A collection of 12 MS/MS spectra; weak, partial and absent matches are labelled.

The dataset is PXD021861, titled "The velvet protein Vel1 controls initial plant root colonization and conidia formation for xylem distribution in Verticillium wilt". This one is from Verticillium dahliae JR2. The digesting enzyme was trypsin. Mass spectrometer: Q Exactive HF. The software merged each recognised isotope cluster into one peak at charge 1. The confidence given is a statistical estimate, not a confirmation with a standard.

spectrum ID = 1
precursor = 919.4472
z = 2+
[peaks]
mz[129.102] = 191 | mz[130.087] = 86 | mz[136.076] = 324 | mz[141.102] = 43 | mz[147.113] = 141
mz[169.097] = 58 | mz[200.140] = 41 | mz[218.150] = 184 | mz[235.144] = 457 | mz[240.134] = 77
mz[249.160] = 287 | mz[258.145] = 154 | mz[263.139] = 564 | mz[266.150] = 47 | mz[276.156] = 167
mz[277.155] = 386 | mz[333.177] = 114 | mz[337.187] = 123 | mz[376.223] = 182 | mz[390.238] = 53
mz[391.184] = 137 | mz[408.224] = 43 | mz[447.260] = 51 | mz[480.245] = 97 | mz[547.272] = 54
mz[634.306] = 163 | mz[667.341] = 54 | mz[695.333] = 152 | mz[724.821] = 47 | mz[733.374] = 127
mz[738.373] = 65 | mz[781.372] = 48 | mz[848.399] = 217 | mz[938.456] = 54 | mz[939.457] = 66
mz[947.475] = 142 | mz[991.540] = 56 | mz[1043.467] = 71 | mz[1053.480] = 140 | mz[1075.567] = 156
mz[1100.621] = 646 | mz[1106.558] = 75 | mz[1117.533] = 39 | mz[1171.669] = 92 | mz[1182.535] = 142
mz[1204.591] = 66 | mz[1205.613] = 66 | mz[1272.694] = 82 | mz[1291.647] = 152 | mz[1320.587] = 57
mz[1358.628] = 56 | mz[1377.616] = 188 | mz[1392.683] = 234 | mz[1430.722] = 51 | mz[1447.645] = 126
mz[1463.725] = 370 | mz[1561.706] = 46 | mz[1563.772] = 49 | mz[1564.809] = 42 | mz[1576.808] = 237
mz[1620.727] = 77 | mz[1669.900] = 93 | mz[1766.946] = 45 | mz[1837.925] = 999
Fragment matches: 147.113: y1 +K, 218.150: y2 +A, 333.177: y3 +D, 480.245: y4 +F, 695.333: y6 +SQ, 938.456: y9 +GSV, 1053.480: y10 +D, 1182.535: y11 +E, 1447.645: y14 +AGH, 277.155: b2 +YI, 390.238: b3 +I, 129.102: y1-H2O, 130.087: y1-NH3, 200.140: y2-H2O, 249.160: a2, 136.076: imm. Y, 939.457: y9 M+1
Peptide matches:
  YIIAGHEDGSVSQFDAK selected as M+1 (very strong)

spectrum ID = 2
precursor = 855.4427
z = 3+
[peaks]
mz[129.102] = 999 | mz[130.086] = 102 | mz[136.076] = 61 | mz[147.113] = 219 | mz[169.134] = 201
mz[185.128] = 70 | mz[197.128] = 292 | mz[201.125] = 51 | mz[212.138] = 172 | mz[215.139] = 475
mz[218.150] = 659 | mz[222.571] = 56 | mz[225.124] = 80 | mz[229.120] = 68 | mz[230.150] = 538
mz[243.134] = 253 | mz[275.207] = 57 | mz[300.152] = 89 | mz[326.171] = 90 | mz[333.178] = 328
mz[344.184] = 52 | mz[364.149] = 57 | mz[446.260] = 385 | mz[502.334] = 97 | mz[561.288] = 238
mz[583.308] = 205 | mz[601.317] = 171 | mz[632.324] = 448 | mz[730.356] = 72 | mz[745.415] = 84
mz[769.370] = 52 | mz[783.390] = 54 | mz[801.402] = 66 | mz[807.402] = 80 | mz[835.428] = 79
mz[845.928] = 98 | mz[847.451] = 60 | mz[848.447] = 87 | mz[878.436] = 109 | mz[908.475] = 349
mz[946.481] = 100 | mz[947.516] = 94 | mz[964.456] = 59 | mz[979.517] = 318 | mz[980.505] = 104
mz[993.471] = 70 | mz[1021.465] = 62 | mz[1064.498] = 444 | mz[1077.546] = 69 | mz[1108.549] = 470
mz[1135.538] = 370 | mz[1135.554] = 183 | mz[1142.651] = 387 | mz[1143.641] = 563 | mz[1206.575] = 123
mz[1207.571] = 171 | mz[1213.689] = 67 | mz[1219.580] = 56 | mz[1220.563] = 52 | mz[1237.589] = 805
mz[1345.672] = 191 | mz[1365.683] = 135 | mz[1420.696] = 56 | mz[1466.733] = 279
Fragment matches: 147.113: y1 +K, 275.207: y2 +K, 502.334: y5 +GAV, 847.451: y8 +ETD, 1142.651: y11 +PVV, 1213.689: y12 +A, 185.128: b2 +AL, 300.152: b3 +D, 807.402: b7, 878.436: b8 +A, 993.471: b9 +D, 1064.498: b10 +A, 1135.538: b11 +A, 1206.575: b12 +A, 129.102: y1-H2O, 130.086: y1-NH3, 1135.554: b24-NH3^2, 848.447: p-H2O^3, 1207.571: b12 M+1
Peptide matches:
  ALDEHIQADAAAAAAPVVETDGAVKK selected as M+3 (strong)

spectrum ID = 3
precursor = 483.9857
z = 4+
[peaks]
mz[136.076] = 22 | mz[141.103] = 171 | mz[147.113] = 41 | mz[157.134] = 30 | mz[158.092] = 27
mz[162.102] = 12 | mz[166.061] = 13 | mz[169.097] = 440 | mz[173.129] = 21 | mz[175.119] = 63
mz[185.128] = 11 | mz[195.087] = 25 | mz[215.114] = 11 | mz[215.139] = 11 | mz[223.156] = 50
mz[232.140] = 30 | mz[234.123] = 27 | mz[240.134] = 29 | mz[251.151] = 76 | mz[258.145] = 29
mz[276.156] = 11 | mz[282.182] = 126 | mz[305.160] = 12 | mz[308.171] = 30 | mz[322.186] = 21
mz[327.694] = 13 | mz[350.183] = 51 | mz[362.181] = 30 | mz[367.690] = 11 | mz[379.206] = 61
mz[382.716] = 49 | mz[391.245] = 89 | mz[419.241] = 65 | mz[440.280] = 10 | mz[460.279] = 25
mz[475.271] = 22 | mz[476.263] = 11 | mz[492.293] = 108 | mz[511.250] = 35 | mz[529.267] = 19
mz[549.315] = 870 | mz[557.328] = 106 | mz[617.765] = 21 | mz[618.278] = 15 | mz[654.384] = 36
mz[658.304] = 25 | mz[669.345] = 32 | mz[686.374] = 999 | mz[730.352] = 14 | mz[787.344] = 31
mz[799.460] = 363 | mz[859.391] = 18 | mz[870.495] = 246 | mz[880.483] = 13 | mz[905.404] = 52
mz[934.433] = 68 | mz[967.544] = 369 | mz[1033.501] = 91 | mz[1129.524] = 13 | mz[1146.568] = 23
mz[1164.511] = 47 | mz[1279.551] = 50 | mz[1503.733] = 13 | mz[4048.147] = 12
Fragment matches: none made
Peptide matches: unknown

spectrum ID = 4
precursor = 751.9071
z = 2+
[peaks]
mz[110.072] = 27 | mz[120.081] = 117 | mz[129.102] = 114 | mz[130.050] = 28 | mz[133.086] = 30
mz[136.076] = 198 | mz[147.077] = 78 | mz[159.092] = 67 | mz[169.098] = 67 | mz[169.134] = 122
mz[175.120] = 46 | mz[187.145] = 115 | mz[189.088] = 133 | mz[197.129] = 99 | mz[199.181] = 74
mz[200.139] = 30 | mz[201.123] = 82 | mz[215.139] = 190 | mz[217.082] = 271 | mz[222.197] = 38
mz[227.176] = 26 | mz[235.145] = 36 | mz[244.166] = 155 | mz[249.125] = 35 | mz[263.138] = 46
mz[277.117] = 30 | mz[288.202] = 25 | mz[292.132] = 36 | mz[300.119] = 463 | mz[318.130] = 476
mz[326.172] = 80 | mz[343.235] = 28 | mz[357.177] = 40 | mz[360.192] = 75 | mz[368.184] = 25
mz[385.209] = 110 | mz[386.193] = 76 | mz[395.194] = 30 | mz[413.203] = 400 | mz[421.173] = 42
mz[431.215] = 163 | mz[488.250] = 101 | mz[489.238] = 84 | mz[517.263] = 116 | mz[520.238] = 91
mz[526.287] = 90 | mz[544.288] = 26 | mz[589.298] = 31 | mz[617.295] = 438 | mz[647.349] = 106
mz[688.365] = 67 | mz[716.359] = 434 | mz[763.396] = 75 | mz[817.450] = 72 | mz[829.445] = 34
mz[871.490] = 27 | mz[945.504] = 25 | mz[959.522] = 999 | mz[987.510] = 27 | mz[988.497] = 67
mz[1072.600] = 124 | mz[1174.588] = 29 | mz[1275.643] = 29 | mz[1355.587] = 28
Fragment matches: 244.166: y2 +PK, 343.235: y3 +V, 763.396: y6 +YQE, 959.522: y8 +PV, 1072.600: y9 +L, 217.082: b2 +SE, 318.130: b3 +T, 431.215: b4 +L, 129.102: y1-H2O, 300.119: b3-H2O, 413.203: b4-H2O, 526.287: b5-H2O, 189.088: a2, 169.134: int(PV-CO), 187.145: int(TL-CO), 197.129: int(PV), 199.181: int(LL-CO), 215.139: int(TL), 227.176: int(LL), 235.145: int(VY-CO), 263.138: int(VY), 292.132: int(YQ), 326.172: int(EVP), 357.177: int(QEV), 360.192: int(PVY), 421.173: int(YQE), 488.250: int(PVYQ), 520.238: int(VYQE), 617.295: int(PVYQE), 716.359: int(PVYQEV), 136.076: imm. Y
Peptide matches:
  SETLLPVYQEVPK (very strong)

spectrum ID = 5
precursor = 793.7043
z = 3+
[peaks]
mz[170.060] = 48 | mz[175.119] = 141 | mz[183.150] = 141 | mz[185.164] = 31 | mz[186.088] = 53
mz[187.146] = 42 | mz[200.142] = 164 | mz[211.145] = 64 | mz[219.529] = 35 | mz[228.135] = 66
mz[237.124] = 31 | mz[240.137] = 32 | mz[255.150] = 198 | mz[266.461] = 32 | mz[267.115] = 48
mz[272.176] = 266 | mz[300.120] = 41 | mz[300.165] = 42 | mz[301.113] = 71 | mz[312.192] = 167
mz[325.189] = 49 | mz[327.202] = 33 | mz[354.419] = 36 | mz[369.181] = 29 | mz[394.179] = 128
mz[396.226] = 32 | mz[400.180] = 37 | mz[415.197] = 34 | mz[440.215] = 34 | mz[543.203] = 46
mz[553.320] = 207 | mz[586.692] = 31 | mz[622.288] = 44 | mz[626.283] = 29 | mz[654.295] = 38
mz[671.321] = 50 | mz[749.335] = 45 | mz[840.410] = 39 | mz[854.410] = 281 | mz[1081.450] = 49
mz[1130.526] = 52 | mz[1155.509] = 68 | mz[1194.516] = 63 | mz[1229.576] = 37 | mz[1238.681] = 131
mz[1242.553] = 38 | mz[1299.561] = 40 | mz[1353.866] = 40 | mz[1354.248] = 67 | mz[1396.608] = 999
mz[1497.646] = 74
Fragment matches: 175.119: y1 +R, 553.320: y4 +QHL, 854.410: y7 +GED, 1155.509: y10 +GED, 1242.553: y11 +S, 1299.561: y12 +G, 1396.608: y13 +P, 1497.646: y14 +T, 749.335: y14^2, 300.165: b2 +WL, 415.197: b3 +D, 671.321: b6 +AAN, 1081.450: y9-NH3, 654.295: b6-NH3, 272.176: a2, 183.150: int(PL-CO), 186.088: int(AN), 211.145: int(PL), 312.192: int(PLT), 325.189: int(NPL), 396.226: int(ANPL), 543.203: int(PGSGED)
Peptide matches:
  WLDAANPLTPGSGEDGEDQHLR selected as M+1 (very strong)

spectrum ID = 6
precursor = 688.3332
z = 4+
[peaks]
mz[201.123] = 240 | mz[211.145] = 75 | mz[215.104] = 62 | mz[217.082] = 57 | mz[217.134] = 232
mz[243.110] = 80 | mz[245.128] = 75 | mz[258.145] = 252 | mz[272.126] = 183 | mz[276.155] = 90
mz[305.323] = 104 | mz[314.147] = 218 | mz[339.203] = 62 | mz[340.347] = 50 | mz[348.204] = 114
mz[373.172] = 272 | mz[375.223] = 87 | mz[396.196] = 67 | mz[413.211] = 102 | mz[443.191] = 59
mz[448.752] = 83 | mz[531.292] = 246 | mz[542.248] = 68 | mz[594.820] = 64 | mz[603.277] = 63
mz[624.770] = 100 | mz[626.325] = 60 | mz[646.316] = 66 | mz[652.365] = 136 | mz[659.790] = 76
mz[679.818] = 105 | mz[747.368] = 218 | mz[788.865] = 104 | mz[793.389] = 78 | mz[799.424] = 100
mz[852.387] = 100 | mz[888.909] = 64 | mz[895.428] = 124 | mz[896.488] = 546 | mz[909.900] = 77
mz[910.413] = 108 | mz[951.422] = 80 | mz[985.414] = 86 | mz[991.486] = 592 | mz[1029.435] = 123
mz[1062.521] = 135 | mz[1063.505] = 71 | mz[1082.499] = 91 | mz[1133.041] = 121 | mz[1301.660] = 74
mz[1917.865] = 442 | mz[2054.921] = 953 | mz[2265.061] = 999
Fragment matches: 531.292: y7, 646.316: y8 +D, 747.368: y9 +T, 991.486: y11 +PF, 1062.521: y12 +A, 909.900: y20^2, 1917.865: y21 +V, 2054.921: y22 +H, 2265.061: y24 +PI, 1133.041: y24^2, 793.389: y25^3 +I, 258.145: b3 +TGV, 373.172: b4 +D, 201.123: y2-NH3, 211.145: int(IP), 215.104: int(VD), 217.082: int(TD), 217.134: int(PF-CO), 243.110: int(GAGG), 245.128: int(PF), 272.126: int(GVD), 348.204: int(PIH)
Peptide matches:
  TGVDIPIHVDAASGGFIAPFTDAGAGGAK with a calcium ion in place of two protons (+37.947 Da); the site is not settled (weak)

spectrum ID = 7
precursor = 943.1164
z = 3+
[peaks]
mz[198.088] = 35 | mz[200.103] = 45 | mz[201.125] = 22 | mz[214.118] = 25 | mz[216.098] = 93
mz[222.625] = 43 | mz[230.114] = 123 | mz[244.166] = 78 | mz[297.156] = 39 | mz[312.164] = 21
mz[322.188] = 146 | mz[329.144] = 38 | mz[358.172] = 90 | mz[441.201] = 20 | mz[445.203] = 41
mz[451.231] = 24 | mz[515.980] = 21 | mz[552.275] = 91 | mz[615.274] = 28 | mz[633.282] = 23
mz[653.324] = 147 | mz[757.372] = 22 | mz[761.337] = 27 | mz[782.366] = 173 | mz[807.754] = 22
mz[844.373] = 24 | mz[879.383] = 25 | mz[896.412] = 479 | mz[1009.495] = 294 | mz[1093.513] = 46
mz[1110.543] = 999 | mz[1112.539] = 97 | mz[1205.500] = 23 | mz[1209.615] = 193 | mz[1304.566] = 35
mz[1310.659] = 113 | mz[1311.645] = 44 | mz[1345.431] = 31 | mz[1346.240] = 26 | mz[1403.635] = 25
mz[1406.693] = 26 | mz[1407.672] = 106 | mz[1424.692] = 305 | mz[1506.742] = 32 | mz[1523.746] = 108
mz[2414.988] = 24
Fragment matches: 322.188: y2 +FR, 451.231: y3 +E, 552.275: y4 +T, 653.324: y5 +T, 782.366: y6 +E, 896.412: y7 +N, 1009.495: y8 +L, 1110.543: y9 +T, 1209.615: y10 +V, 1310.659: y11 +T, 1424.692: y12 +N, 1523.746: y13 +V, 230.114: b3 +SAA, 358.172: b4 +Q, 445.203: b5 +S, 633.282: b7 +ST, 761.337: b8 +Q, 1205.500: b13, 1304.566: b14 +V, 1403.635: b15 +V, 879.383: y7-NH3, 1093.513: y9-NH3, 1406.693: y12-H2O, 1407.672: y12-NH3, 1506.742: y13-NH3, 615.274: b7-H2O, 844.373: b9-H2O, 198.088: int(QS-H2O), 200.103: int(AQ), 201.125: int(TV), 214.118: int(VN), 216.098: int(QS), 329.144: int(N(deam)GGV)
Peptide matches:
  SAAQSSTQTNN(deam)GGVVNTVTLNETTEFR (moderate)
  SAAQSSTQTN(deam)NGGVVNTVTLNETTEFR (very weak)
The fragments leave the site open.

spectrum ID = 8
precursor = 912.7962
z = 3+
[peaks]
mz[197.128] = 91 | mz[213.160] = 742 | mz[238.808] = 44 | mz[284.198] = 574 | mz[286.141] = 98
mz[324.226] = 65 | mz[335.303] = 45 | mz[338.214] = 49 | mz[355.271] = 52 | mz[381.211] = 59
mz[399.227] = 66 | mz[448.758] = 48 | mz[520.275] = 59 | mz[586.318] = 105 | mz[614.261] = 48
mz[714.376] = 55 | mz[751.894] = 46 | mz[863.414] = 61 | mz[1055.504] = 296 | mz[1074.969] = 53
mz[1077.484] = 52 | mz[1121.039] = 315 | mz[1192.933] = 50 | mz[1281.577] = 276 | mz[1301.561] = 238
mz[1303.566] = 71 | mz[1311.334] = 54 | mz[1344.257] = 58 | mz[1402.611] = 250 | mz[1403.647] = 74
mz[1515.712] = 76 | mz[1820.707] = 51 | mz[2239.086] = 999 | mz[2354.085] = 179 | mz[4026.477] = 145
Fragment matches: 586.318: y6, 1055.504: y10, 1281.577: y12 +PE, 2354.085: y23, 213.160: b2 +VL, 284.198: b3 +A, 520.275: b5 +VD(na), 714.376: b7 +PP, 197.128: int(PV)
Peptide matches:
  VLAVDPPVAAVTATQPEPEDQPAAEAK and a sodium ion in place of a proton (+21.982 Da), position not fixed by the fragments (weak)

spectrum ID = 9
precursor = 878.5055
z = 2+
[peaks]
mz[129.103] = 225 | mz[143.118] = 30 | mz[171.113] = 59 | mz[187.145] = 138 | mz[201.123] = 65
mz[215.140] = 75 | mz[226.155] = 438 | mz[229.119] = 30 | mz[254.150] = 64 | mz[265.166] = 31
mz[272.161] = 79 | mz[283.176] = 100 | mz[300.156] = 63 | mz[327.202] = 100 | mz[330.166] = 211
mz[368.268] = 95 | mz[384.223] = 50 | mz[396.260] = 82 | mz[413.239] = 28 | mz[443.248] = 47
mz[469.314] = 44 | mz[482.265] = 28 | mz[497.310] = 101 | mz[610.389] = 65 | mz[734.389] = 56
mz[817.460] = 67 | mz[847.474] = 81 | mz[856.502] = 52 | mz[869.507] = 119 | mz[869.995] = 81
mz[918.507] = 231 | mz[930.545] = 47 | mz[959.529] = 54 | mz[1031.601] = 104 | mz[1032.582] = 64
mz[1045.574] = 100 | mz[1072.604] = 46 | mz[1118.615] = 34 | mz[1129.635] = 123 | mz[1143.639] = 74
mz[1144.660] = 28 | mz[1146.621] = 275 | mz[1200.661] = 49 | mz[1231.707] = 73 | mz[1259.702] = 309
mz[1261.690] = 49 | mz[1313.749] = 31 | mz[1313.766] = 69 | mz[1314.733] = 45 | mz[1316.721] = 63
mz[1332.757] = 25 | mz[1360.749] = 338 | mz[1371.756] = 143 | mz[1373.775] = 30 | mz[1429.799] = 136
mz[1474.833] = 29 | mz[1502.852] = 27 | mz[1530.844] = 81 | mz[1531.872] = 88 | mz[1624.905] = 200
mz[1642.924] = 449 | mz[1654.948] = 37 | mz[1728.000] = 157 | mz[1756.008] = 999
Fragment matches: 847.474: y7, 918.507: y8 +A, 1146.621: y10 +VE, 1259.702: y11 +L, 1429.799: y13 +VA, 171.113: b1 +(cam)-L, 497.310: b4 +RVA, 143.118: a1, 869.507: p-H2O^2, 869.995: p-NH3^2, 1756.008: p
Peptide matches:
  (cam)-LRVALVEAQDLSKTR (weak)

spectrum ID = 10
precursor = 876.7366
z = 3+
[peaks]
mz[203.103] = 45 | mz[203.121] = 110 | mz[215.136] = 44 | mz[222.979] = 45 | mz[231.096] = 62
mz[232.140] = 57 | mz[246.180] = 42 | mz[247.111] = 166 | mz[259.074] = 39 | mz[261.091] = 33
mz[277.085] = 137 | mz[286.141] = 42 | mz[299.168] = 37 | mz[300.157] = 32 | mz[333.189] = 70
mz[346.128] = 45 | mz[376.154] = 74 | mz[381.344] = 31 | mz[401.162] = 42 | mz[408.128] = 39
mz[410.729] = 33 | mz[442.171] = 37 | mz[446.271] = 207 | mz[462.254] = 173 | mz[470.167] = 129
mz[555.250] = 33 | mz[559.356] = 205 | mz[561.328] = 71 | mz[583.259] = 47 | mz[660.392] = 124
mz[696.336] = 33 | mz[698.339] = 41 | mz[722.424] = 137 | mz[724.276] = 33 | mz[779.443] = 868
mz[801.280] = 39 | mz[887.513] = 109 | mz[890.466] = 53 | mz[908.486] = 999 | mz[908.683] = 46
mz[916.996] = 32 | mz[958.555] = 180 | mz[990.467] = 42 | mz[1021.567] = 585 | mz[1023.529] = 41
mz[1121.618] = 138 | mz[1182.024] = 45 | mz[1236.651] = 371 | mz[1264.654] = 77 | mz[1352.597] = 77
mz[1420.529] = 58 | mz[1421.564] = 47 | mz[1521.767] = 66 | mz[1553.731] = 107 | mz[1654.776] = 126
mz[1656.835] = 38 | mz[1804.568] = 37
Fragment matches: 232.140: y2 +GR, 333.189: y3 +T, 446.271: y4 +L, 559.356: y5 +I, 722.424: y6 +Y, 779.443: y7 +G, 908.486: y8 +E, 1021.567: y9 +L, 1264.654: y11 +GW, 1553.731: y13 +C(cam)E, 1654.776: y14 +T, 247.111: b2 +VM(ox), 376.154: b3 +E, 1420.529: b12, 890.466: y8-H2O, 1182.024: y20-H2O^2, 259.074: int(M(ox)E-H2O), 261.091: int(EM), 277.085: int(M(ox)E), 300.157: int(LEG), 408.128: int(M(ox)EM)
Peptide matches:
  VM(ox)EMLSEHTC(cam)EGWLEGYILTGR selected as M+1 (very strong)

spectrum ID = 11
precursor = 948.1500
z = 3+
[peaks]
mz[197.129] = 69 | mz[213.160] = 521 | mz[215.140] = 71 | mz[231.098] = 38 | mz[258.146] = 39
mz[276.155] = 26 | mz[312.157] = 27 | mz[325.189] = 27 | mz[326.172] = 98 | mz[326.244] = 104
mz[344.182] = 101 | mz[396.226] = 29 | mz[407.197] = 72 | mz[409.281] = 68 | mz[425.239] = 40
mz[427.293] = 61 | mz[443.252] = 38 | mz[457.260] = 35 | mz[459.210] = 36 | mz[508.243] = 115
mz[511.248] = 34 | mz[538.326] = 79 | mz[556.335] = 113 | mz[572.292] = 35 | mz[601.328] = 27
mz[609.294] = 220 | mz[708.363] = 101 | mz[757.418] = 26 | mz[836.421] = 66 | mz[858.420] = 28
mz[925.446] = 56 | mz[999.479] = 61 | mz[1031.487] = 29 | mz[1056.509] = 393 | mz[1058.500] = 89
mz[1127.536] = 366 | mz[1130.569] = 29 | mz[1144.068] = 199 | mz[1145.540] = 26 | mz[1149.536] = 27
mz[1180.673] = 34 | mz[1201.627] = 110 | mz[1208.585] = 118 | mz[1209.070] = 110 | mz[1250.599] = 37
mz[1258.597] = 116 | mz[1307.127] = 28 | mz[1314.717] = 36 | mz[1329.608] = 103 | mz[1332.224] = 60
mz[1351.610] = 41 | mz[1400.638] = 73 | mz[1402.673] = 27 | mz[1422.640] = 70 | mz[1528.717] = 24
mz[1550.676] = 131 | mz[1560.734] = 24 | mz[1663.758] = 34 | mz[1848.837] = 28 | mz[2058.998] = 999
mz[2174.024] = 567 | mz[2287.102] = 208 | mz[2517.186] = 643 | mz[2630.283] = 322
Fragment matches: none made
Peptide matches: no reliable match

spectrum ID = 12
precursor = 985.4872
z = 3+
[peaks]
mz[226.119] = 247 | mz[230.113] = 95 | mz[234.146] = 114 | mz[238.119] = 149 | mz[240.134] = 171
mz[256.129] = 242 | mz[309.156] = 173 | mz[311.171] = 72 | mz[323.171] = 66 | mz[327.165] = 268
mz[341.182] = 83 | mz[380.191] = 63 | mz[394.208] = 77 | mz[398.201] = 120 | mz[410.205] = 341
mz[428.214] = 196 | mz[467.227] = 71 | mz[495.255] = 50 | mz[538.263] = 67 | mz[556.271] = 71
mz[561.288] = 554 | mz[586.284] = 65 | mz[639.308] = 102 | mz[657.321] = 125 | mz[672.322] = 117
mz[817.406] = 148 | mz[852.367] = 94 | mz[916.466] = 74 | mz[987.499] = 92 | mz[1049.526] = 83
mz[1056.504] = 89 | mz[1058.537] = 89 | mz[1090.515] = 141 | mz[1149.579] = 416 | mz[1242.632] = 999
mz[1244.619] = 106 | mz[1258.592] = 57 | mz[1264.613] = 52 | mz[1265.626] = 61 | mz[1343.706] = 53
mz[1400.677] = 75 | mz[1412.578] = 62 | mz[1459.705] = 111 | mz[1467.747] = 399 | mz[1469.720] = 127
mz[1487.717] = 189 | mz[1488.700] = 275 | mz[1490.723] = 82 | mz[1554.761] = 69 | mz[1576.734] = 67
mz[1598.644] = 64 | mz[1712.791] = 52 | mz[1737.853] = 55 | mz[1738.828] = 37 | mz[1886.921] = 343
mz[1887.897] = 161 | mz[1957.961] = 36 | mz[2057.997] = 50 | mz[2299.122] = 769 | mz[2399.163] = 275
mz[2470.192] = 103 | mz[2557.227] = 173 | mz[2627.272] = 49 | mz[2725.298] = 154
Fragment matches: none made
Peptide matches: no reliable match